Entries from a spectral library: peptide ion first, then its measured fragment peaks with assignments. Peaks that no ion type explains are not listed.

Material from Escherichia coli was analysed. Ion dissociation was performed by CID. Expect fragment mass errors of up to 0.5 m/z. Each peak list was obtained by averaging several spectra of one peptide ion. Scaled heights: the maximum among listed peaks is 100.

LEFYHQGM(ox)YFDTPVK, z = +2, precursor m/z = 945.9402
[343.30, 16] <y3> / [444.30, 63] <y4> / [445.30, 13] <y4 13C> / [662.40, 27] <a5> / [669.90, 60] <y11(2+)> / [690.40, 49] <b5> / [691.40, 16] <b5 13C> / [706.50, 21] <y6> / [751.50, 25] <y12(2+)> / [818.40, 89] <b6>
[819.50, 29] <b6 13C> / [825.10, 60] <y13(2+)> / [869.50, 23] <y7> / [1022.50, 12] <b8> / [1073.40, 100] <y9> / [1074.50, 43] <y9 13C> / [1183.50, 12] <y10-H2O> / [1184.40, 52] <y10-NH3> / [1201.50, 49] <y10> / [1202.50, 32] <y10 13C>
[1332.60, 15] <b10> / [1333.60, 13] <b10 13C> / [1338.50, 34] <y11> / [1339.60, 29] <y11 13C> / [1447.50, 83] <b11> / [1448.50, 57] <b11 13C> / [1484.60, 17] <y12-NH3> / [1530.50, 19] <b12-H2O> / [1548.60, 29] <b12> / [1549.70, 17] <b12 13C>
Match confidence: near certain, 99%

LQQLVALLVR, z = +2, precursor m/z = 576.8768
[175.10, 9] <y1> / [225.20, 4] <b2-NH3> / [242.10, 24] <b2> / [274.20, 25] <y2> / [370.20, 10] <b3> / [387.30, 26] <y3> / [388.30, 4] <y3 13C> / [456.30, 4] <y8(2+)> / [483.20, 16] <b4> / [500.40, 27] <y4>
[501.40, 5] <y4 13C> / [520.30, 7] <y9(2+)> / [553.30, 5] <y5-H2O> / [564.40, 4] <b5-H2O> / [568.00, 37] <parent-H2O(2+)> / [571.30, 40] <y5> / [572.30, 3] <y5 13C> / [653.30, 14] <b6> / [670.40, 34] <y6> / [671.50, 6] <y6 13C>
[749.40, 4] <b7-NH3> / [766.40, 16] <b7> / [783.50, 30] <y7> / [784.60, 6] <y7 13C> / [911.50, 100] <y8> / [912.50, 19] <y8 13C>
Match confidence: near certain, 99%

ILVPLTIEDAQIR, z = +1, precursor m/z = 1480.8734
[487.40, 96] <y4> / [488.40, 13] <y4 13C> / [602.50, 35] <y5> / [603.60, 10] <y5 13C> / [844.40, 9] <y7> / [945.40, 15] <y8> / [1138.70, 11] <y10-NH3> / [1155.70, 11] <y10> / [1254.80, 11] <y11> / [1462.80, 100] <parent-H2O>
Match confidence: near certain, 99%

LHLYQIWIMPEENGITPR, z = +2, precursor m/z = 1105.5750
[364.20, 8] <b3> / [373.20, 4] <y3> / [639.30, 2] <y6-H2O> / [655.40, 7] <b5> / [657.50, 3] <y6> / [751.60, 3] <b6-NH3> / [768.50, 25] <b6> / [954.30, 22] <b7> / [955.40, 13] <b7 13C> / [1012.50, 100] <y9>
[1013.60, 36] <y9 13C> / [1049.60, 3] <b8-H2O> / [1067.50, 55] <b8> / [1068.50, 35] <b8 13C> / [1143.50, 78] <y10> / [1144.60, 41] <y10 13C> / [1198.60, 45] <b9> / [1199.60, 41] <b9 13C> / [1256.70, 27] <y11> / [1257.70, 22] <y11 13C>
[1442.70, 44] <y12> / [1443.70, 29] <y12 13C> / [1556.00, 10] <y13> / [1556.80, 8] <y13 13C> / [1683.90, 7] <y14> / [1685.00, 6] <y14 13C> / [1837.90, 4] <b15> / [1846.90, 8] <y15> / [1848.00, 7] <y15 13C> / [1960.00, 6] <y16>
[1960.80, 4] <y16 13C>
Match confidence: near certain, 99%

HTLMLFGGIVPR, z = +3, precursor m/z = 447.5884
[272.30, 14] <y2> / [299.60, 18] <y6(2+)> / [371.30, 73] <y3> / [400.90, 35] <b7(2+)> / [483.30, 9] <b4> / [484.30, 20] <y4> / [485.90, 100] <b9(2+)> / [535.40, 19] <b10(2+)> / [541.30, 27] <y5> / [542.40, 7] <y5 13C>
[578.30, 5] <b5-H2O> / [596.30, 45] <b5> / [597.40, 13] <b5 13C> / [598.40, 44] <y6> / [599.40, 9] <y6 13C> / [743.40, 27] <b6> / [744.40, 9] <b6 13C> / [800.40, 8] <b7> / [801.60, 3] <b7 13C> / [857.40, 29] <b8>
[970.50, 3] <b9>
Match confidence: near certain, 99%